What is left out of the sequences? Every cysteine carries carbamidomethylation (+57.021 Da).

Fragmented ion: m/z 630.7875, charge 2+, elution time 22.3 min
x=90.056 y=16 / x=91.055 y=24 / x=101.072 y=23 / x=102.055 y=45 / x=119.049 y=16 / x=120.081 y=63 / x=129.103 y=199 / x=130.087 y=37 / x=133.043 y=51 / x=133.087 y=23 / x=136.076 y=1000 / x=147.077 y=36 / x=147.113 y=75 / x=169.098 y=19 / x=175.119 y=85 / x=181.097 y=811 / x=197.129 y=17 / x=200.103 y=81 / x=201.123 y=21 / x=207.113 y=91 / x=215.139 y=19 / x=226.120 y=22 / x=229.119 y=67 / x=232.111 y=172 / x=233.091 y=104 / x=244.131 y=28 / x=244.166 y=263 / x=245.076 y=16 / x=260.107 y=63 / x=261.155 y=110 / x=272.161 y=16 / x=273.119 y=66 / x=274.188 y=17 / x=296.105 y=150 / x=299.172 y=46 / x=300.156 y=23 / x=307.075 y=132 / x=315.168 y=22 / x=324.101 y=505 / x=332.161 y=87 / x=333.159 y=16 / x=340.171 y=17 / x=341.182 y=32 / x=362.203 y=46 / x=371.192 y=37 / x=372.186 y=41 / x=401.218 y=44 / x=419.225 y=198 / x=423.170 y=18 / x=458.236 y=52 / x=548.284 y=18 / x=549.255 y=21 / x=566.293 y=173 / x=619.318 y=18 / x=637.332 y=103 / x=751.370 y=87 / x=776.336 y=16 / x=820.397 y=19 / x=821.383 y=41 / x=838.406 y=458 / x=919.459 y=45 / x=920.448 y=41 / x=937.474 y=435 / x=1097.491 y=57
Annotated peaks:
y1 +K	147.113
y2 +N	261.155
y3 +T	362.203
y4 +G	419.225
y5 +F	566.293
y6 +A	637.332
y7 +N	751.370
y8 +S	838.406
y9 +V	937.474
y10²⁺ +C	549.255
b2 +YC	324.101
b3 +V	423.170
y1-H2O	129.103
y1-NH3	130.087
y2-NH3	244.131
y4-H2O	401.218
y5-H2O	548.284
y6-H2O	619.318
y8-H2O	820.397
y8-NH3	821.383
y9-H2O	919.459
y9-NH3	920.448
a2	296.105
int CV-CO	232.111
int CV	260.107
int SNA	273.119
int VSNA	372.186
Imm-F	120.081
Imm-C(cam)	133.043
Imm-Y	136.076
Peptide call: YCVSNAFGTNK (confidence 99%)
Monoisotopic mass: 1259.5605 Da | From protein: Lipoprotein (MXAN_5392, Q1D1D4) | Protein positions: 154-164 | Measured neutral mass: 1259.560 Da | Order taken from the database: none

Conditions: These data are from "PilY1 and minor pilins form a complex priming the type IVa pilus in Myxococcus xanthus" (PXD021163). The sample was obtained from Myxococcus xanthus DK 1622. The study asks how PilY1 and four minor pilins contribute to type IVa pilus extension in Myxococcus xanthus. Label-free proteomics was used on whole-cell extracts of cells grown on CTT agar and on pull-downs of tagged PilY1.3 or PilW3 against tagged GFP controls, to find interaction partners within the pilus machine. The sample: strain: DK1622 derivative. Peptides were generated by digestion with trypsin. Mass spectrometer: Q Exactive.